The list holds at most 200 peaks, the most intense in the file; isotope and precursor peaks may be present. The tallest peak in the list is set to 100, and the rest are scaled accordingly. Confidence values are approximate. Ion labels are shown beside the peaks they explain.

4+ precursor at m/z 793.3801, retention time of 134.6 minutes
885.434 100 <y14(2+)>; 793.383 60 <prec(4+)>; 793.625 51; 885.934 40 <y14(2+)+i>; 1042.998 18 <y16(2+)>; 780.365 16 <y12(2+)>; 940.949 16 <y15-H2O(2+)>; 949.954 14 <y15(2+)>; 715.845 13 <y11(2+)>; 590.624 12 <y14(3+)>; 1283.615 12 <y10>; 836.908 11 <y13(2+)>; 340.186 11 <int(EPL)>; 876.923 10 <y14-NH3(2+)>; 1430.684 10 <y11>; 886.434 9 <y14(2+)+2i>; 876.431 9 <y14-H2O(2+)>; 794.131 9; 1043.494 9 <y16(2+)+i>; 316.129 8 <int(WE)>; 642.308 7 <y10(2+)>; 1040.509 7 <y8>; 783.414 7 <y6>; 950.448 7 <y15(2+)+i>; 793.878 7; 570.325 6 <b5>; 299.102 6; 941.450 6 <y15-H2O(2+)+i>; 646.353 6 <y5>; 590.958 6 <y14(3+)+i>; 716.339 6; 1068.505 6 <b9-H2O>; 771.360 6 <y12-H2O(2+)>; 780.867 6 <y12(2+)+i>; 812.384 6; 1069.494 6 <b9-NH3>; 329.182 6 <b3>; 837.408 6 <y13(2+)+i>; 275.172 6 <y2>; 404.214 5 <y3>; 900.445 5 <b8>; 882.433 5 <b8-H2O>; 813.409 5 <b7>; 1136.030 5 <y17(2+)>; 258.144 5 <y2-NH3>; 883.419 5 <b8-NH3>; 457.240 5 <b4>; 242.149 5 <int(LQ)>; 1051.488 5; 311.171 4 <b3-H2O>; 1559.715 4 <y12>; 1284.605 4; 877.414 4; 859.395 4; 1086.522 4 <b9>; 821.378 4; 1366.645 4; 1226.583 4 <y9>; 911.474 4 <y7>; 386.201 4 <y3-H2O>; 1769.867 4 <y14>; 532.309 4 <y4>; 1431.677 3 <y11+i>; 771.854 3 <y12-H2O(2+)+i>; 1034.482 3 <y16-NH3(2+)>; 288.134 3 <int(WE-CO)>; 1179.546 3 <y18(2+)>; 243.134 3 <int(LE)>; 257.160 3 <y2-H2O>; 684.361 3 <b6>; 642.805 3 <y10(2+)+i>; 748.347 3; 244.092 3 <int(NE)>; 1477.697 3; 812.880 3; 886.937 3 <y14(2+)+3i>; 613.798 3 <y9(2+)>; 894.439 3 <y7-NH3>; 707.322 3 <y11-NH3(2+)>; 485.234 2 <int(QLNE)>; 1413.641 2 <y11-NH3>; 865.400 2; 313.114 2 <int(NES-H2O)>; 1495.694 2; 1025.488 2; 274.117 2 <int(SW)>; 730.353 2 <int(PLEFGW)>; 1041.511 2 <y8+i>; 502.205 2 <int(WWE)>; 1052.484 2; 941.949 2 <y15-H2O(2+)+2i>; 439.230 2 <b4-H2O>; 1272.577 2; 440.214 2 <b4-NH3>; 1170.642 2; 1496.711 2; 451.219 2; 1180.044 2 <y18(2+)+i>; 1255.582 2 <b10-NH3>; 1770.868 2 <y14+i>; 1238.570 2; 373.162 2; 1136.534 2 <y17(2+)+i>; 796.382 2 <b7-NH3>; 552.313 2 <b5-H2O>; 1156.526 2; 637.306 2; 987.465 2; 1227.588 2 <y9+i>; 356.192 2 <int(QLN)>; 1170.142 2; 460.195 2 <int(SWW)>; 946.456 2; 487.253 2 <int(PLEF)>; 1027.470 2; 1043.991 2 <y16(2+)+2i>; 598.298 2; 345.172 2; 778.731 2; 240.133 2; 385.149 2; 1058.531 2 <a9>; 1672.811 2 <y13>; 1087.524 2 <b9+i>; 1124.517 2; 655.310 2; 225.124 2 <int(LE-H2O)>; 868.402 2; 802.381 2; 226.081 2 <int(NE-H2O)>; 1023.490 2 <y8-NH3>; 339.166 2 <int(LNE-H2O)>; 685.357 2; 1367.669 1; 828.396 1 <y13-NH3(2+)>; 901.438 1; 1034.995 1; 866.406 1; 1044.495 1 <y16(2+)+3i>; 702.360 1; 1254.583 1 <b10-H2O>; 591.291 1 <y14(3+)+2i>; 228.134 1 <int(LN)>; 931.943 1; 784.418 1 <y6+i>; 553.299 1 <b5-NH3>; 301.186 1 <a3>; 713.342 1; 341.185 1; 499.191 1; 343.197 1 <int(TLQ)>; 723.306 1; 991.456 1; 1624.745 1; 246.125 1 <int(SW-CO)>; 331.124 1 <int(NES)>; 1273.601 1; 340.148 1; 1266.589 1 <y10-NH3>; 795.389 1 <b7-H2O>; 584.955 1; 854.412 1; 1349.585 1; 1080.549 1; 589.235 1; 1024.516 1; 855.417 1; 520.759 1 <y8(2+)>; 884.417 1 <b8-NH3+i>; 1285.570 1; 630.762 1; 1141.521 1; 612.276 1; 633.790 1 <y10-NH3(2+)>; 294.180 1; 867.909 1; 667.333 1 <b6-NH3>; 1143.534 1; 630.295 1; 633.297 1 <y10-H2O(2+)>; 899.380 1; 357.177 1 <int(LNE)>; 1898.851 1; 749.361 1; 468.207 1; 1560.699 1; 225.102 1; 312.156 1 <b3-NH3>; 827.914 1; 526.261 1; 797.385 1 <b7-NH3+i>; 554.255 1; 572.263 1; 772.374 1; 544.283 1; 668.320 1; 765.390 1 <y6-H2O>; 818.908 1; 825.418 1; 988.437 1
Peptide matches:
* NTLQLNESWWEPLEFGWEQHNKEQK: 0.99
Modifications: none | Molecular formula: C144H204N38O44 | Monoisotopic mass: 3169.4894 Da | Intensity explained: 75% | Observed mass: 3169.491 Da | Order taken from the database: N1-L3, Q24-K25

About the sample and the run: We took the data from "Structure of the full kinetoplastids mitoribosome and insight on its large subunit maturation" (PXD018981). Species listed for the study: Leishmania tarentolae and Trypanosoma cruzi cruzi. Protease: trypsin. These spectra were measured on Q Exactive.